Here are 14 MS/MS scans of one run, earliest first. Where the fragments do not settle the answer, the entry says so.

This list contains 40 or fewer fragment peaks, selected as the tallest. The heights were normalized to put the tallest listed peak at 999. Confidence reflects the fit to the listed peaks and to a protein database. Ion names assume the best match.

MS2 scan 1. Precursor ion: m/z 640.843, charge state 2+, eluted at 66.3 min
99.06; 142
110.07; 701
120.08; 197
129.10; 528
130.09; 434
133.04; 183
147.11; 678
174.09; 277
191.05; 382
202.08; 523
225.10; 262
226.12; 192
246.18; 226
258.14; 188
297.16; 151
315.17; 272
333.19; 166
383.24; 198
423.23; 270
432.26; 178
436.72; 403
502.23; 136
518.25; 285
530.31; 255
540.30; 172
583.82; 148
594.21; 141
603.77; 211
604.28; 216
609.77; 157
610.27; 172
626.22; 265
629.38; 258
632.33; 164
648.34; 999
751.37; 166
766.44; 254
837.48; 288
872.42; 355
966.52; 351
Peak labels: {"147.11": "y1 +K", "246.18": "y2 +V", "383.24": "y3 +H", "530.31": "y4 +F", "629.38": "y5 +V", "766.44": "y6 +H", "837.48": "y7 +A", "966.52": "y8 +E", "540.30": "y9^2+ +L", "583.82": "y10^2+ +S", "202.08": "b2 +NS", "315.17": "b3 +L", "751.37": "b7", "518.25": "b9^2+ +FH", "129.10": "y1-18", "130.09": "y1-17", "297.16": "b3-18", "174.09": "a2", "632.33": "precursor-17^2+", "110.07": "immonium H", "120.08": "immonium F"}
First choice: NSLEAHVFHVK
Probability: 99%
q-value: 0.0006
Species: Homo sapiens
Precursor neutral mass: 1279.671 Da
Residues the ladder does not order: none

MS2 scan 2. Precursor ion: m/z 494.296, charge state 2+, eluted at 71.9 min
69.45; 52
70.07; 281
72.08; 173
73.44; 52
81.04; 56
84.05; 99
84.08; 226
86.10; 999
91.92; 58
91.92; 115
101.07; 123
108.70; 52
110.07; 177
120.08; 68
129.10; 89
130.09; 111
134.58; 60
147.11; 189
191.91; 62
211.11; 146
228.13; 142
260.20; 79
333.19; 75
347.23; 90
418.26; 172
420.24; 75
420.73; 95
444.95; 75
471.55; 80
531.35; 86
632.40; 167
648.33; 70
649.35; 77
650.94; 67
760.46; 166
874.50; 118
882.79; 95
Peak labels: {"147.11": "y1 +K", "260.20": "y2 +L", "347.23": "y3 +S", "418.26": "y4 +A", "531.35": "y5 +I", "632.40": "y6 +T", "760.46": "y7 +Q", "874.50": "y8 +N", "228.13": "b2 +LN", "129.10": "y1-18", "130.09": "y1-17", "211.11": "b2-17", "84.05": "immonium Q-17", "84.08": "immonium K-17", "86.10": "immonium L/I", "101.07": "immonium Q"}
First choice: LNQTIASLK
Probability: 99%
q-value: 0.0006
Species: Homo sapiens
Precursor neutral mass: 986.577 Da
Residues the ladder does not order: none

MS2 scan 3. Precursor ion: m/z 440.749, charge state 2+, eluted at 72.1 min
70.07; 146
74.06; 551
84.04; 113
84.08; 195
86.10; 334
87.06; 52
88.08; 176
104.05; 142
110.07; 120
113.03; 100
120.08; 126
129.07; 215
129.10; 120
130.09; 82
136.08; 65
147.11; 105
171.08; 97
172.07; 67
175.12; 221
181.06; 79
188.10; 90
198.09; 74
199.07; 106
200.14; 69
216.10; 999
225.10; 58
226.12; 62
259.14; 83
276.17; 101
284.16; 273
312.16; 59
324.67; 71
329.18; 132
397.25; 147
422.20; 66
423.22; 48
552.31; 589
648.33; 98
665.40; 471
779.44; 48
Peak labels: {"147.11": "y1 +K", "552.31": "y4 +YKN", "665.40": "y5 +I", "779.44": "y6 +N", "216.10": "b2 +TN", "329.18": "b3 +I", "129.10": "y1-18", "130.09": "y1-17", "198.09": "b2-18", "199.07": "b2-17", "312.16": "b3-17", "74.06": "a1", "188.10": "a2", "84.08": "immonium K-17", "86.10": "immonium L/I", "87.06": "immonium N", "136.08": "immonium Y"}
First choice: TNIYKNK
Probability: 95%
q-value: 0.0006
Species: Homo sapiens
Precursor neutral mass: 879.483 Da
Residues the ladder does not order: Y4-N6

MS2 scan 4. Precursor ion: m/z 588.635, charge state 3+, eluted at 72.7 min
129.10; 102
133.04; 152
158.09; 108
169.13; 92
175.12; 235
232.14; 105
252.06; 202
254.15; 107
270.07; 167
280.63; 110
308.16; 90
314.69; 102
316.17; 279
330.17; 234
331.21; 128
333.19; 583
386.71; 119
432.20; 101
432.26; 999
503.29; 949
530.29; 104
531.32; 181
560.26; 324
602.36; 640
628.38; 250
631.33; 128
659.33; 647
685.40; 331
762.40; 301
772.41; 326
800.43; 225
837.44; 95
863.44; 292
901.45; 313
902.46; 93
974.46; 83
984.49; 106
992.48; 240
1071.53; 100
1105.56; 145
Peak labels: {"175.12": "y1 +R", "232.14": "y2 +G", "331.21": "y3 +V", "432.26": "y4 +T", "503.29": "y5 +A", "602.36": "y6 +V", "762.40": "y7 +C[+57.0215]", "863.44": "y8 +T", "992.48": "y9 +E", "1105.56": "y10 +L", "432.20": "b3 +RQM[+15.9949]", "560.26": "b4 +Q", "280.63": "b4^2+", "659.33": "b5 +V", "330.17": "b5^2+", "772.41": "b6 +L", "386.71": "b6^2+", "901.45": "b7 +E", "158.09": "y1-17", "984.49": "b8-18", "631.33": "a5", "133.04": "immonium C(cam)"}
First choice: RQM[+15.9949]QVLETC[+57.0215]VATVGR
Probability: 99%
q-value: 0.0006
Species: Homo sapiens
Precursor neutral mass: 1762.883 Da
Residues the ladder does not order: R1-M3

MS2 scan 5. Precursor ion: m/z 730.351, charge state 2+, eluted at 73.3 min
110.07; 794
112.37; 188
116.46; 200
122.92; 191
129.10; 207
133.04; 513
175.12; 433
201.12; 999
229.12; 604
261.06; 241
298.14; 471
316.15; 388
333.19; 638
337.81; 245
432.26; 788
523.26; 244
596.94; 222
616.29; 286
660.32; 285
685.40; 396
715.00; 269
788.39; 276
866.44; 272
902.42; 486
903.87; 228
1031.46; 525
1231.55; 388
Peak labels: {"175.12": "y1 +R", "523.26": "y4 +AYN", "660.32": "y5 +H", "788.39": "y7 +GA", "902.42": "y8 +N", "1031.46": "y9 +E", "616.29": "y11^2+ +SL", "229.12": "b2 +DL", "316.15": "b3 +S", "298.14": "b3-18", "201.12": "a2", "110.07": "immonium H"}
First choice: DLSLENGAHAYNR
Probability: 99%
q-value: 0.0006
Species: Homo sapiens
Precursor neutral mass: 1458.687 Da
Residues the ladder does not order: D1-L2, G7-A8, A10-N12

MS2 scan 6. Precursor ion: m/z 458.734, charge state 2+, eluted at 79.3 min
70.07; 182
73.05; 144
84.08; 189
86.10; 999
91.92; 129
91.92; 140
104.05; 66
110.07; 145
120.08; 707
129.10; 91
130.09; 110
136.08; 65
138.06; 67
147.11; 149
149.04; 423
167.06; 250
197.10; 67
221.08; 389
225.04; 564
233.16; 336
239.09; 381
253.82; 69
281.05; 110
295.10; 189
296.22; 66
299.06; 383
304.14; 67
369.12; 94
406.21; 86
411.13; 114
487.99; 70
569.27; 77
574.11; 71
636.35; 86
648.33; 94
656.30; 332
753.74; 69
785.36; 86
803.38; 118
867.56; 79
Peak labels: {"147.11": "y1 +K", "406.21": "y3 +C[+57.0215]V", "569.27": "y4 +Y", "656.30": "y5 +S", "803.38": "y6 +F", "129.10": "y1-18", "130.09": "y1-17", "785.36": "y6-18", "233.16": "a2", "411.13": "SYC[+57.0215] internal", "84.08": "immonium K-17", "86.10": "immonium L/I", "120.08": "immonium F", "136.08": "immonium Y"}
First choice: LFSYC[+57.0215]VK
Probability: 90%
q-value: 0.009
Species: Homo sapiens
Precursor neutral mass: 915.453 Da
Residues the ladder does not order: C5-V6

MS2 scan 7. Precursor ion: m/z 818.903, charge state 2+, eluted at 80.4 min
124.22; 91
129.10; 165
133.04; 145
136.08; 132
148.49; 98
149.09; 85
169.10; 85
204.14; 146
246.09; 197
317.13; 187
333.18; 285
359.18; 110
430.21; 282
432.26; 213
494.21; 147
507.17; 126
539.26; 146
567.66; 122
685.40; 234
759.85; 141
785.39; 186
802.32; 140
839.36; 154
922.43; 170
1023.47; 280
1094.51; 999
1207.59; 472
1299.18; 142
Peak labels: {"922.43": "y8", "1023.47": "y9 +T", "1094.51": "y10 +A", "1207.59": "y11 +I", "246.09": "b3 +GMG", "317.13": "b4 +A", "430.21": "b5 +L"}
First choice: GMGALIATNTTENSTR
Probability: 90%
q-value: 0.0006
Species: Homo sapiens
Precursor neutral mass: 1635.791 Da
Residues the ladder does not order: G1-G3, N9-R16

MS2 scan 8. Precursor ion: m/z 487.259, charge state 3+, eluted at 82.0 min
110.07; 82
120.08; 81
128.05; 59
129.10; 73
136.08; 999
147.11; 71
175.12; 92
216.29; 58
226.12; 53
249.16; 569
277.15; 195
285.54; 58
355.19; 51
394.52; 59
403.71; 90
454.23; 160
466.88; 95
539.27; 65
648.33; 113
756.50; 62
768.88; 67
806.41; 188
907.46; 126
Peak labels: {"175.12": "y1 +R", "355.19": "y5^2+", "806.41": "y6 +P", "403.71": "y6^2+", "907.46": "y7 +T", "454.23": "y7^2+", "277.15": "b2 +YL", "249.16": "a2", "226.12": "PQ internal", "136.08": "immonium Y"}
First choice: YLYLTPQDYKR
Probability: 99%
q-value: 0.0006
Species: Homo sapiens
Precursor neutral mass: 1458.755 Da
Residues the ladder does not order: Y1-L2, Y3-L4, Q7-K10

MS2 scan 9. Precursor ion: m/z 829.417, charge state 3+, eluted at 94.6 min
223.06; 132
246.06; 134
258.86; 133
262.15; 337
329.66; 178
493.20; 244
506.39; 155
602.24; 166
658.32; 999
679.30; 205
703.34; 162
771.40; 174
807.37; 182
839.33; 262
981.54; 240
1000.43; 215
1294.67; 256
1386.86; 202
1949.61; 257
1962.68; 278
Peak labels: {"262.15": "y2 +SR", "658.32": "y6", "329.66": "y6^2+", "771.40": "y7 +L", "981.54": "y9 +PL", "1294.67": "y12 +PDT"}
First choice: VPAGVQELTHC[+57.0215]PDTPLLPPSDSR
Probability: 60%
Precursor neutral mass: 2485.229 Da

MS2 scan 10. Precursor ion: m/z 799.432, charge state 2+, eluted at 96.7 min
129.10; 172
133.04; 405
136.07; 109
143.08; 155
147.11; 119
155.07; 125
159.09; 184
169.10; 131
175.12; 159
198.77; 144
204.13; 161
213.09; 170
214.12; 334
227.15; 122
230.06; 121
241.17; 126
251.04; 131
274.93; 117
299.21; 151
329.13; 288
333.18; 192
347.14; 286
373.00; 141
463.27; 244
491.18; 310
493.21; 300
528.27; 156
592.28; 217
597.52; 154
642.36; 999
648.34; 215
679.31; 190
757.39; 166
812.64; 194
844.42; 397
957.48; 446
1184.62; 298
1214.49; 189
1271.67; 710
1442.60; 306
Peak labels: {"175.12": "y1 +R", "642.36": "y5", "757.39": "y6 +D", "844.42": "y7 +S", "1184.62": "y11", "1271.67": "y12 +S", "143.08": "b2 +AA", "214.12": "b3 +A", "528.27": "b7"}
First choice: AAALSGGLLSDPELQR
Probability: 99%
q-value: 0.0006
Species: Homo sapiens
Precursor neutral mass: 1596.849 Da
Residues the ladder does not order: P12-Q15

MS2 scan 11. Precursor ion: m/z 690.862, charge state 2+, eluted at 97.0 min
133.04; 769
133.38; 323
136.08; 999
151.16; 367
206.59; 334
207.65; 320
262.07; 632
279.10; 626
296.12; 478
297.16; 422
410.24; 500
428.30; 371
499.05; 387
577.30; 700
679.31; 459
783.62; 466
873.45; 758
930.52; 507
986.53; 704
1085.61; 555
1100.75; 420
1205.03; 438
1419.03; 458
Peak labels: {"296.12": "y2 +NY", "577.30": "b5", "873.45": "b8 +PAQ", "986.53": "b9 +L", "1085.61": "b10 +V", "279.10": "y2-17", "297.16": "PAQ internal", "410.24": "PAQL internal", "136.08": "immonium Y"}
First choice: KDGIYPAQLVNY
Probability: 90%
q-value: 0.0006
Species: Homo sapiens
Precursor neutral mass: 1379.709 Da
Residues the ladder does not order: K1-Y5, P6-Q8, N11-Y12

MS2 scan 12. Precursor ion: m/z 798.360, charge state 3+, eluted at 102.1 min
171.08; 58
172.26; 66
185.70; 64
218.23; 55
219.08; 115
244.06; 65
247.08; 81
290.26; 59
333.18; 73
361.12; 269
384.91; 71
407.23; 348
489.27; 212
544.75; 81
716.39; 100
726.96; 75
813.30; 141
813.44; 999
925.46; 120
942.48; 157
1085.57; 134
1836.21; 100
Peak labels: {"333.18": "y3 +GEK", "489.27": "y5 +GV", "716.39": "y8 +GGI", "813.44": "y9 +P", "407.23": "y9^2+", "942.48": "y10 +E", "247.08": "b2 +DM", "361.12": "b3 +N", "925.46": "y10-17", "219.08": "a2"}
First choice: DMNLTGC[+57.0215]LESGGSEEPGGIGVGEK
Probability: 90%
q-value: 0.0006
Species: Homo sapiens
Precursor neutral mass: 2392.058 Da
Residues the ladder does not order: D1-M2, L4-E14, G17-I19, G20-V21, G22-K24

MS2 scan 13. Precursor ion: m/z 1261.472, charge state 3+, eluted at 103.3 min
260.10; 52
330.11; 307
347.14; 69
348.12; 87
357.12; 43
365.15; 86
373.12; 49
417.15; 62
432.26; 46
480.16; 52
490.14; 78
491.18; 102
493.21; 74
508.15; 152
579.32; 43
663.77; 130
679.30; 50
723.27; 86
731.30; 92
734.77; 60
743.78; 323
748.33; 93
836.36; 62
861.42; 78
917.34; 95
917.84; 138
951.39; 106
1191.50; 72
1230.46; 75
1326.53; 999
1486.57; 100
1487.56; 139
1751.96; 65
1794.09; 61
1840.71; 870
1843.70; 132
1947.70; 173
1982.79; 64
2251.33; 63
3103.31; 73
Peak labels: none made
First choice: unassigned
Precursor neutral mass: 3781.394 Da

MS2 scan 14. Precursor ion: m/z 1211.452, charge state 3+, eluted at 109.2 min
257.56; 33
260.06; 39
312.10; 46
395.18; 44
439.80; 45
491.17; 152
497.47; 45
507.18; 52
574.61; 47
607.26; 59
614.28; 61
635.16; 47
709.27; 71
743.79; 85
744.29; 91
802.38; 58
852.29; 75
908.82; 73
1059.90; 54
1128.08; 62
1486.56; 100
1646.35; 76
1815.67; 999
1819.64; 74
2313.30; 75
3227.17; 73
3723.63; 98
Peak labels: none made
First choice: no confident match
Precursor neutral mass: 3631.334 Da

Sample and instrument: Sample from Homo sapiens. Recorded for this sample: material: cell line lysate, R-catcher-enriched proteins; treatment: R-catcher pull-down (N-terminal arginylation binder); extract: whole-protein tryptic digest, high-pH RPLC fractionated; fraction: high-pH fraction 04. Digestion of the proteins employed trypsin. Run on Q Exactive, fragmented with HCD.